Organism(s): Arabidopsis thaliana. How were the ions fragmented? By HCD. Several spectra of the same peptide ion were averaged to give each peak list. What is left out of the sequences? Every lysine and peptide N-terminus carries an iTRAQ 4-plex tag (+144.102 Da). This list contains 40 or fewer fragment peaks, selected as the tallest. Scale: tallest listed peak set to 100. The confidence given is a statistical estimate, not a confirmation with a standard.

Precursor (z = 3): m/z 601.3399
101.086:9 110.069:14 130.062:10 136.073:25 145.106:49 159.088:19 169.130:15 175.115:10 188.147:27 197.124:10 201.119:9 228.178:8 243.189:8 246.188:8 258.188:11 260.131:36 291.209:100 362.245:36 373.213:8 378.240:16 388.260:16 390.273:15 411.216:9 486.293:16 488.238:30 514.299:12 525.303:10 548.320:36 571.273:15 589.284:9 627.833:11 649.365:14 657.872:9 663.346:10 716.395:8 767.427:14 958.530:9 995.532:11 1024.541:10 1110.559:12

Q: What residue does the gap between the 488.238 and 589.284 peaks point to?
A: The distance between the peaks is 101.046, which fits the residue mass of threonine (T), 101.048.

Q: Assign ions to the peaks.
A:
* 145.106 = whole tag
* 159.088 = imm W
* 169.130 = int(PV-CO)
* 197.124 = int(PV)
* 201.119 = int(TV)
* 260.131 = b(1)
* 291.209 = y(1)
* 362.245 = y(2)
* 373.213 = b(2)
* 411.216 = int(PVVD)
* 488.238 = b(3)
* 548.320 = y(3)
* 571.273 = b(4)-H2O
* 589.284 = b(4)
* 627.833 = b(10)(2+)
* 649.365 = y(10)-NH3(2+)
* 657.872 = y(10)(2+)
* 663.346 = y(4)
* 958.530 = y(7)

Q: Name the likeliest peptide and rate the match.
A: DLDTVRPVVDWAK [99%]

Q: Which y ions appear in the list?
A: y1, y2, y3, y4, y7 and y10.

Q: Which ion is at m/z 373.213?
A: m/z 373.213 corresponds to b(2), i.e. the first 2 residues (DL), charge 1+.

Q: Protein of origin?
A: Chloroplast stem-loop binding protein of 41 kDa a, chloroplastic (CSP41A, Q9LYA9), residues 168 to 180.

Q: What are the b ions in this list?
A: b1, b2, b3, b4 and b10.